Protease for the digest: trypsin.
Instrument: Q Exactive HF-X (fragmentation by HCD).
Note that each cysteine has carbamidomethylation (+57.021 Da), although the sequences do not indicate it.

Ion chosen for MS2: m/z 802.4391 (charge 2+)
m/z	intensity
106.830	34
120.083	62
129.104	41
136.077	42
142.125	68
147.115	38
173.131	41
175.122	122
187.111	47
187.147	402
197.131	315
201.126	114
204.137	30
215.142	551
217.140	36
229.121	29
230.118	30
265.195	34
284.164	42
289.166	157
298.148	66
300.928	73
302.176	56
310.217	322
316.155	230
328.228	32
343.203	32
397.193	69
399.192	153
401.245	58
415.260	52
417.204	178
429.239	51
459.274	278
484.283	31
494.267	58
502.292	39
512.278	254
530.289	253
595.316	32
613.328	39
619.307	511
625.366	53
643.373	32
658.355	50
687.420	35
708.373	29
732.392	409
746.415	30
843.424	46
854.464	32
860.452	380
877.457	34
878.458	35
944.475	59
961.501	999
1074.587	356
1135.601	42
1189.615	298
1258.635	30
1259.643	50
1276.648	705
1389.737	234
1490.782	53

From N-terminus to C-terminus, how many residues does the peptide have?
Number of residues: 14.

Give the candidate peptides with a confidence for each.
ITISDITQLCGLNR
Confidence: firm
Also possible: none found

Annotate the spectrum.
y1 (175.122), y2 (289.166), y4 (459.274), y5 (619.307), y6 (732.392), y7 (860.452), y8 (961.501), y9 (1074.587), y10 (1189.615), y10^2 (595.316), y11 (1276.648), y12 (1389.737), y13 (1490.782), b2 (215.142), b3 (328.228), b4 (415.260), b5 (530.289), b6 (643.373), y7-NH3 (843.424), y8-NH3 (944.475), y11-H2O (1258.635), b2-H2O (197.131), b3-H2O (310.217), b5-H2O (512.278), b6-H2O (625.366), a2 (187.147), a5 (502.292), IS-CO internal (173.131), IS internal (201.126), DI internal (229.121), TQ internal (230.118), TIS-H2O internal (284.164), TIS internal (302.176), ISD internal (316.155), ITQ internal (343.203), TISD internal (417.204), ISDI internal (429.239)

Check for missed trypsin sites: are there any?
None.

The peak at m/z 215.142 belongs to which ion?
You are looking at b2 at m/z 215.142, which corresponds to the first 2 residues (IT), charge 1+.

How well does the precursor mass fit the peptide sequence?
Error in ppm: +14.8 (calculated m/z 802.4272).